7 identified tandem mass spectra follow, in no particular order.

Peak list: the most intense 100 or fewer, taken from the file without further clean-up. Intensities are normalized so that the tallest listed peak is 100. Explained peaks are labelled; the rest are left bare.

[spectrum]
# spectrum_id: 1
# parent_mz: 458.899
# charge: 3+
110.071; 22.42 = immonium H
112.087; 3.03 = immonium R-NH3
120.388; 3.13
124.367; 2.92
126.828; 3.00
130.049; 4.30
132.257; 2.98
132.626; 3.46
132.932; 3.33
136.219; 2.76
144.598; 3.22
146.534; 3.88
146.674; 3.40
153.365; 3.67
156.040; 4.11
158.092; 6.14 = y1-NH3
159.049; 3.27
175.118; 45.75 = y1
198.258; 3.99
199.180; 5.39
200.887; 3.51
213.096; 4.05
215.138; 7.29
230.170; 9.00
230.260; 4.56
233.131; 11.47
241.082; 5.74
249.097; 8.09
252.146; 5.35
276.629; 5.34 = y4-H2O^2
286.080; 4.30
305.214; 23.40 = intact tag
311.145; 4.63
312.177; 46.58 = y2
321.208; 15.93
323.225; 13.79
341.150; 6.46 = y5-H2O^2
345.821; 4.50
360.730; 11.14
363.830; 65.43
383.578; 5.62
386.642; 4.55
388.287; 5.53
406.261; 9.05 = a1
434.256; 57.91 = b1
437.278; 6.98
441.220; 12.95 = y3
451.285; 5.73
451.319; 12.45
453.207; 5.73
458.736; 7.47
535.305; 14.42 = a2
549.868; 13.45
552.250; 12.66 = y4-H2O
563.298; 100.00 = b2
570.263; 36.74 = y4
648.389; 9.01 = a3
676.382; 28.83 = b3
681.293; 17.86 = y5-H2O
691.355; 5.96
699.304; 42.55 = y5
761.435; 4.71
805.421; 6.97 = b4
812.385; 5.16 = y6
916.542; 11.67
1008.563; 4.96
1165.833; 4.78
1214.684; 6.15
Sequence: [TMTpro]-EELEEEHR (high, 99%)
Molecular formula: C51[13C]7H92N14[15N]2O22
Backbone bonds with an ion: 7 of 7
Taxon: Mus musculus
Residues the ladder does not order: none

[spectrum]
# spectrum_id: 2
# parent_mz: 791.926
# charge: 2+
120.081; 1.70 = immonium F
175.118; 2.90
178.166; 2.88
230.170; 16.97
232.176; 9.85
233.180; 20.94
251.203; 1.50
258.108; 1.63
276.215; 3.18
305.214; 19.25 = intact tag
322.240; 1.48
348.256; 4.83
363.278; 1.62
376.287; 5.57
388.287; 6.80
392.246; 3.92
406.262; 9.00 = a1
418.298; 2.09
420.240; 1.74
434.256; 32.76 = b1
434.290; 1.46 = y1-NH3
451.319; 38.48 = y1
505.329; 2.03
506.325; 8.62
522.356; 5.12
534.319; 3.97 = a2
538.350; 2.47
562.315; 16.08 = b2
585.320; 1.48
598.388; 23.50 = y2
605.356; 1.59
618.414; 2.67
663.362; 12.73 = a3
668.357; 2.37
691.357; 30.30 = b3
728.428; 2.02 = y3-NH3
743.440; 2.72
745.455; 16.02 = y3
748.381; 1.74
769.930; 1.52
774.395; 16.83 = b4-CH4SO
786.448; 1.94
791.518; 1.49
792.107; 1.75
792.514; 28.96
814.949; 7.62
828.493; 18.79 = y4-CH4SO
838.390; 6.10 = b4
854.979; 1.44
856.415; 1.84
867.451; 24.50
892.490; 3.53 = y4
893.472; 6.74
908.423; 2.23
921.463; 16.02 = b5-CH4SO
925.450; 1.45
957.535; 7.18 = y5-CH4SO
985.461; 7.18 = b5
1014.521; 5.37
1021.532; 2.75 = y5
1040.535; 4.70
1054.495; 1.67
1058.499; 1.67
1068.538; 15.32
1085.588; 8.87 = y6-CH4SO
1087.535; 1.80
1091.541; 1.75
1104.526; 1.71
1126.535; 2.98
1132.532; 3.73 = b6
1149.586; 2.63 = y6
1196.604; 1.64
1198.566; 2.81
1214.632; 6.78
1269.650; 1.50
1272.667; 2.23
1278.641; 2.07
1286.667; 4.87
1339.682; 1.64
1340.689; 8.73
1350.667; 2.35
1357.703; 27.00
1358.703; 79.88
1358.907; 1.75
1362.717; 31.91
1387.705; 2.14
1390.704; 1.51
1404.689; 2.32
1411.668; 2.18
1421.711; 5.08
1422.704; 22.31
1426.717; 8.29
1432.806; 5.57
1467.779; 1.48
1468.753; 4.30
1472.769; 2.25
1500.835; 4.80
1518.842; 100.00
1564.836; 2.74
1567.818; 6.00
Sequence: [TMTpro]-EQEM[Oxidation]FFK[TMTpro] (high, 99%)
Molecular formula: C60[13C]14H113N11[15N]4O20S
Backbone bonds with an ion: 6 of 6
Taxon: Mus musculus
Residues the ladder does not order: none

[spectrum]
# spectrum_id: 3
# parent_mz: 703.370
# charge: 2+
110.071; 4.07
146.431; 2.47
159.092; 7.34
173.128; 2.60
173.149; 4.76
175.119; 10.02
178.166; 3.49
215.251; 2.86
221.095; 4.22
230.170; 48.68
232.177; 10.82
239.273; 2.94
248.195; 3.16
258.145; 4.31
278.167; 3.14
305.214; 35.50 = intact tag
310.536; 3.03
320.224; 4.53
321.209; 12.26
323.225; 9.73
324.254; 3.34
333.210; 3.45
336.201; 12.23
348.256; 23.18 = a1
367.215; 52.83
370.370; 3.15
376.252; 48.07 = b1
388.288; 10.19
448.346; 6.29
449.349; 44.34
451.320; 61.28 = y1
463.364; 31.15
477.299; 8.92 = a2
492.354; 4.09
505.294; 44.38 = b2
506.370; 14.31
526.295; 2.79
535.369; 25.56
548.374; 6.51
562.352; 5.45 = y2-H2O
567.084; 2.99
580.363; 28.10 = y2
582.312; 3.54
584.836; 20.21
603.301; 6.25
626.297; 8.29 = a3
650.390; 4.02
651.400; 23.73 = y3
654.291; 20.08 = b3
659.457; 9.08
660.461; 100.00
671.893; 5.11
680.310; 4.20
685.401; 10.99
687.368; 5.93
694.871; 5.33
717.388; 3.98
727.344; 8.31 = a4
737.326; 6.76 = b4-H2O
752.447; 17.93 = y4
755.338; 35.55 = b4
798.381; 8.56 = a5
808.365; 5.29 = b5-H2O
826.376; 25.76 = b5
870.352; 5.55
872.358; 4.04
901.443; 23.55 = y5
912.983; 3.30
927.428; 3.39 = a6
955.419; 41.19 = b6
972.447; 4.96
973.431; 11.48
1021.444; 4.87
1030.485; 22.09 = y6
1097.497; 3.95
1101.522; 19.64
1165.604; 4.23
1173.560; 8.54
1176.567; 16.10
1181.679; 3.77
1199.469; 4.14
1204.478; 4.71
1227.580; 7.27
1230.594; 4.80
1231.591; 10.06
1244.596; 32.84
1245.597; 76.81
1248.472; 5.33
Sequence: [+304.2071]-AEC[+45.9877]TAEK[+304.2071] (fairly high, 90%)
Taxon: Mus musculus

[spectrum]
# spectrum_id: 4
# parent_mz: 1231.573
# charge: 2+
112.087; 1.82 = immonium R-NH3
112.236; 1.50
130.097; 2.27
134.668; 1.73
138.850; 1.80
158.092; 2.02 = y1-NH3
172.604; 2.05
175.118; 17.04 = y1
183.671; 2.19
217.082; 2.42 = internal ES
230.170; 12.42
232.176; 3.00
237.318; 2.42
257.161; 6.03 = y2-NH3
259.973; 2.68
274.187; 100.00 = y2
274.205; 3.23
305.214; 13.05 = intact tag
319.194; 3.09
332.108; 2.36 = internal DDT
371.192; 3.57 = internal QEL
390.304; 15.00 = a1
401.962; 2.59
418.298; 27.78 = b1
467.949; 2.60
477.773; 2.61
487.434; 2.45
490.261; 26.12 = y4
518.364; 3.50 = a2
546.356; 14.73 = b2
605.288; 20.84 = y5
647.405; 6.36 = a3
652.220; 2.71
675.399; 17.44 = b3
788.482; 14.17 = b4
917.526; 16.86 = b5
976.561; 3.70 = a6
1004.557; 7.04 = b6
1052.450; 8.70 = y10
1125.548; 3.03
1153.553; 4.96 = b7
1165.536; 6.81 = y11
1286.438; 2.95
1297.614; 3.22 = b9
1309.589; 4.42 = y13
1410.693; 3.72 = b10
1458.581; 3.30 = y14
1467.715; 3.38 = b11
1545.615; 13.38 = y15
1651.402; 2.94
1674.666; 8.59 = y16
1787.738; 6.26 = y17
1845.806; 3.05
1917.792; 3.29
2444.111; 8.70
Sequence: [+304.2071]-LQELESC[+45.9877]SGLGSTSDDTDVR (fairly high, 90%)
Taxon: Mus musculus

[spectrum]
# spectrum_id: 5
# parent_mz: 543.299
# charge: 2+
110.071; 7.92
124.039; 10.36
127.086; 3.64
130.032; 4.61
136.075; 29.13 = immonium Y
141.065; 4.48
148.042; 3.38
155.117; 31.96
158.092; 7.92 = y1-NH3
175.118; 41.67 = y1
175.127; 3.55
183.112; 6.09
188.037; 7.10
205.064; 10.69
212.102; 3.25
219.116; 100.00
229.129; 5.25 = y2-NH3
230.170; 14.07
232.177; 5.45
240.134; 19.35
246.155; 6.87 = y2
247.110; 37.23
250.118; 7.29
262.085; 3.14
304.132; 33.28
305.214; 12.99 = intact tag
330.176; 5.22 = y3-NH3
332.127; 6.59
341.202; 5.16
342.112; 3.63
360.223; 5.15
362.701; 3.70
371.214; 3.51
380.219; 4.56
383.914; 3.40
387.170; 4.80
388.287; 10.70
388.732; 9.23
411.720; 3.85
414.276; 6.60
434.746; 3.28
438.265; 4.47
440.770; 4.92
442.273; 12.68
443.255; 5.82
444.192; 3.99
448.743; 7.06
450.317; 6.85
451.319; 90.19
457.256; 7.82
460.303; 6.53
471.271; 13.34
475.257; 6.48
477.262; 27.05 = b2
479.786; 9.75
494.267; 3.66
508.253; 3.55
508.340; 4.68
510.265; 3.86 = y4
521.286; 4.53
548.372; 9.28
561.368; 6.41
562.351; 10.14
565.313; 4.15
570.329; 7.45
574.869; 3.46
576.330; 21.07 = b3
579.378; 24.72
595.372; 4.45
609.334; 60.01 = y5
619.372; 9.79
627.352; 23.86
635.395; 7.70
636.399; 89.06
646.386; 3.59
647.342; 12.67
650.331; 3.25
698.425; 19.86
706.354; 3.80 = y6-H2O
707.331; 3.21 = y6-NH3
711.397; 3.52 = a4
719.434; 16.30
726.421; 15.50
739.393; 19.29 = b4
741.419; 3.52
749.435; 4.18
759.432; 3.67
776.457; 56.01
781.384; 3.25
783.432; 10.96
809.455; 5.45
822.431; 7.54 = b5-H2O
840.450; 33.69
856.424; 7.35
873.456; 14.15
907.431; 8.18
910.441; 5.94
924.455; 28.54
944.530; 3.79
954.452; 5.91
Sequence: [TMTpro]-GDVYTAR (fairly high, 95%)
Molecular formula: C41[13C]7H77N11[15N]2O15
Backbone bonds with an ion: 5 of 6
Taxon: Mus musculus
Residues the ladder does not order: G1-D2

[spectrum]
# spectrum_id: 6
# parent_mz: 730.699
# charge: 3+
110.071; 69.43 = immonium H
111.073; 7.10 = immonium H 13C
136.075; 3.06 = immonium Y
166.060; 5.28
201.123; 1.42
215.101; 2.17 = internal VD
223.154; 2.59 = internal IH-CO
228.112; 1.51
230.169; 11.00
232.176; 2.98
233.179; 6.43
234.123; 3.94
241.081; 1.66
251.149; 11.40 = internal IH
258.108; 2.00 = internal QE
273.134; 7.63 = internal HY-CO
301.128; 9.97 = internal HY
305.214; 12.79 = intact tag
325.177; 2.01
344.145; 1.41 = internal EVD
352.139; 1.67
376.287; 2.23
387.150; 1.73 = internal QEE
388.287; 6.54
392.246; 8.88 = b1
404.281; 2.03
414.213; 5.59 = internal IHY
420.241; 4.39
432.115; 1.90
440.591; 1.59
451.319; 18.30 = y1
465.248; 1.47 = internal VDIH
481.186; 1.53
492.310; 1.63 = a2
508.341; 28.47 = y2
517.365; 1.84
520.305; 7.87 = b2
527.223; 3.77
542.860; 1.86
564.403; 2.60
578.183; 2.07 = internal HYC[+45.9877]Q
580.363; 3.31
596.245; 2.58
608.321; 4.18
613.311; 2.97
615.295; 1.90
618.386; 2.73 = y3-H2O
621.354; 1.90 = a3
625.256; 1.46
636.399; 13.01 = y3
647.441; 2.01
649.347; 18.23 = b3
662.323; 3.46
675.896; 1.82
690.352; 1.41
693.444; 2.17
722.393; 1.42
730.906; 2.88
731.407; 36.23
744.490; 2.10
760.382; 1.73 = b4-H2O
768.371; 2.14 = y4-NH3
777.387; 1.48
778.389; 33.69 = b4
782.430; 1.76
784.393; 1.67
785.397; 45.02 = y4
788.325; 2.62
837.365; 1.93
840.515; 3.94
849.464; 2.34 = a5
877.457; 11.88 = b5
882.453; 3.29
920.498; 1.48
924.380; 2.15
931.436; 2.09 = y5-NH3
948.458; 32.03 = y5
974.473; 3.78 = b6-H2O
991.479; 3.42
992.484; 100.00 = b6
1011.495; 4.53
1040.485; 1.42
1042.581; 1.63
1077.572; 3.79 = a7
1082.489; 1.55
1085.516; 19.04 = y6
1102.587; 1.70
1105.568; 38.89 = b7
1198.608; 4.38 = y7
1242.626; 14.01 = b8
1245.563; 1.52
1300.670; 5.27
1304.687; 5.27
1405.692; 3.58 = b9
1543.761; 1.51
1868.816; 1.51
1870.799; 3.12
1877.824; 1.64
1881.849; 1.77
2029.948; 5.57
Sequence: [+304.2071]-SQEEVDIHYC[+45.9877]QGK[+304.2071] (fairly high, 90%)
Taxon: Mus musculus

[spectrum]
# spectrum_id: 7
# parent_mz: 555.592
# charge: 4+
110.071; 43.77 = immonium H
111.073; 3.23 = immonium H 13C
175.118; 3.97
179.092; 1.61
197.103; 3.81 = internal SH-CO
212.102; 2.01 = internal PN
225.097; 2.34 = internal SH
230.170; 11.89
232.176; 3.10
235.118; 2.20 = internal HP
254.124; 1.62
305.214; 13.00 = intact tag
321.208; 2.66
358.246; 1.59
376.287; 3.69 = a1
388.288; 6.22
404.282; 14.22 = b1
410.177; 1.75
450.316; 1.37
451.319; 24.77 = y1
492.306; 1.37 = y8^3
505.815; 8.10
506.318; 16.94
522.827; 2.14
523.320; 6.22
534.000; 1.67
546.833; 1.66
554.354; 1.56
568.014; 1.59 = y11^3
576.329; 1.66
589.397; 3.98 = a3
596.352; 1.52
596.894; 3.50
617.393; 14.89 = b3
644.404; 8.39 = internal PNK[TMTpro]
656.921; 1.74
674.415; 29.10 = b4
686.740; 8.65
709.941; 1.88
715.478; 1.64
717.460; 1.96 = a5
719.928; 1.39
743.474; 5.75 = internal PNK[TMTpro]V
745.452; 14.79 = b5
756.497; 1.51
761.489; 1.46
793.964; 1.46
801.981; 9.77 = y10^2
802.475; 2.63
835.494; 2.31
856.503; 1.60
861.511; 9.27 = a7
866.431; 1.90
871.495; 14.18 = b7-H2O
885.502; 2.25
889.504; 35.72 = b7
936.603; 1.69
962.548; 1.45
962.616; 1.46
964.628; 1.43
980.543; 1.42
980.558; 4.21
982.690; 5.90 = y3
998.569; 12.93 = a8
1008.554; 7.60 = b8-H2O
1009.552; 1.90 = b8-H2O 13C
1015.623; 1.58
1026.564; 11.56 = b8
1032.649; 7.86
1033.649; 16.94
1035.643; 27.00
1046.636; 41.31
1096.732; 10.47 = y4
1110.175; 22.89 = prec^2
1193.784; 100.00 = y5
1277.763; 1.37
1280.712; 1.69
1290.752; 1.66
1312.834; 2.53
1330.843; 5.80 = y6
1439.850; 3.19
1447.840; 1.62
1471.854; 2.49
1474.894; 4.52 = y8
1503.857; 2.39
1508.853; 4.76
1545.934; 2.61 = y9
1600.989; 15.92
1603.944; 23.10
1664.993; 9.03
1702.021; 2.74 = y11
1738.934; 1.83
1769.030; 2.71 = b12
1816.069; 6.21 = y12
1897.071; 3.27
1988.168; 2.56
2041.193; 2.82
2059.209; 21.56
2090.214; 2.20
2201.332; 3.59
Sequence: [TMTpro]-VNVGAGSHPNK[TMTpro]VK[TMTpro] (high, 99%)
Molecular formula: C80[13C]21H170N22[15N]6O26
Backbone bonds with an ion: 10 of 12
Taxon: Mus musculus
Residues the ladder does not order: G6-S7, K11-V12

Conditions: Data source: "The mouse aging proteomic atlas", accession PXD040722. Organism: Mus musculus. Digest: trypsin. The instrument was Orbitrap Fusion Lumos.